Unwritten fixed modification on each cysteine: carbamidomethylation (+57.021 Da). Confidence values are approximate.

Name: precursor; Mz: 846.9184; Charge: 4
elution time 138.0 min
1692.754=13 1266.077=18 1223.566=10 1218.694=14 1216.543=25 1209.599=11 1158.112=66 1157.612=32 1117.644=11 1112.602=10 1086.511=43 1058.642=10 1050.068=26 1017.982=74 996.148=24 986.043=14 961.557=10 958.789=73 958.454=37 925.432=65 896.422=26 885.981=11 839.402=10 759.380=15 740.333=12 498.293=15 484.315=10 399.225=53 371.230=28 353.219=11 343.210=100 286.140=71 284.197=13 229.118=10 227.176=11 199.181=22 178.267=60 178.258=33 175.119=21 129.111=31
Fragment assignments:
ion	m/z
y(1)	175.119
y(3)	343.210
y(7)	759.380
y(19)++	1017.982
y(20)++	1086.511
y(26)+++	896.422
y(27)+++	925.432
y(28)+++	958.454
y(29)+++	996.148
b(2)	229.118
b(3)	286.140
b(4)	399.225
a(4)	371.230
internal LL-CO	199.181
internal LL	227.176
internal GLL	284.197
y(28)+++ 13C	958.789
Top hit: IDGLLVSGSASNVHPSLYGAEATDRDGPFDPAR, probable, 90%
PTMs: none
Backbone bonds with an ion: 11 of 32
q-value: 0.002
Taxon: Rhizobium etli
Observed mass: 3383.644 Da

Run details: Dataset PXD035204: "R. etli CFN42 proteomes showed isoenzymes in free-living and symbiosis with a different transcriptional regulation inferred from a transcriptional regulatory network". Sample origin: Rhizobium etli CFN 42. Sample conditions: strain: CFN42; material: free-living cells; setting: free-living culture; time: 6 h growth; medium: minimal medium with ammonium chloride and succinate. The proteins had been digested by trypsin. Acquired on LTQ with HCD.